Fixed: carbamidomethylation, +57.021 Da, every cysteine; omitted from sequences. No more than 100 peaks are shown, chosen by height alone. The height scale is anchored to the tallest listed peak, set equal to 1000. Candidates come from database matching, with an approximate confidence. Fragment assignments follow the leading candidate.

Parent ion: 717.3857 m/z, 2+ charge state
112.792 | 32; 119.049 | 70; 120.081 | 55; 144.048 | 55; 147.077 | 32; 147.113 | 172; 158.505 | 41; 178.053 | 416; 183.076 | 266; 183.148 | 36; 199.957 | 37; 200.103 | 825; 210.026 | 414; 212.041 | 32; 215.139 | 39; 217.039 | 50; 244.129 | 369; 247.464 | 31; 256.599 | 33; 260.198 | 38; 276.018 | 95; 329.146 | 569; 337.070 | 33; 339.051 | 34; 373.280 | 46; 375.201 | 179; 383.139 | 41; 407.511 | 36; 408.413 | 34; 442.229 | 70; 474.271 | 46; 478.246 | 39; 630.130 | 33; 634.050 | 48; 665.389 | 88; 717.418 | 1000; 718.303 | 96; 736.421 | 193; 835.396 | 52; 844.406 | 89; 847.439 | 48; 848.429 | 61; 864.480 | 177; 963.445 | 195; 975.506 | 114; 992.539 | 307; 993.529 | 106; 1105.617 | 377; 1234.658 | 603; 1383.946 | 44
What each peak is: y1 +K (147.113), y2 +I (260.198), y3 +L (373.280), y5 +YE (665.389), y6 +A (736.421), y7 +Q (864.480), y8 +Q (992.539), y9 +I (1105.617), y10 +E (1234.658), b2 +AQ (200.103), b3 +E (329.146), b4 +I (442.229), y8-NH3 (975.506), b2-NH3 (183.076)
Call: AQEIQQAYELIK
Confidence: very strong
Mods: none
Molecular formula: C64H104N16O21
Calculated mass: 1432.7562 Da
Precursor mass error: +0.5 ppm
Protein: Co-chaperone protein DjlA (djlA, Q7AHS5)
Protein's organism: Escherichia coli
Residues whose order the peaks leave open: A1-Q2, Y8-E9

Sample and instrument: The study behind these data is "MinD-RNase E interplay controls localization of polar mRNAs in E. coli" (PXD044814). The biological material was derived from Escherichia coli. Sample conditions: strain: chi1488 (minicell-producing); material: minicells (cell poles); extract: anti-GFP pull-down of MS2-GFP-bound RNA, on-bead tryptic digest. Proteolytic enzyme: trypsin. Data were collected on Q Exactive Plus. The peak lists were processed by MaxQuant, which moves fragments of known charge to their 1+ m/z.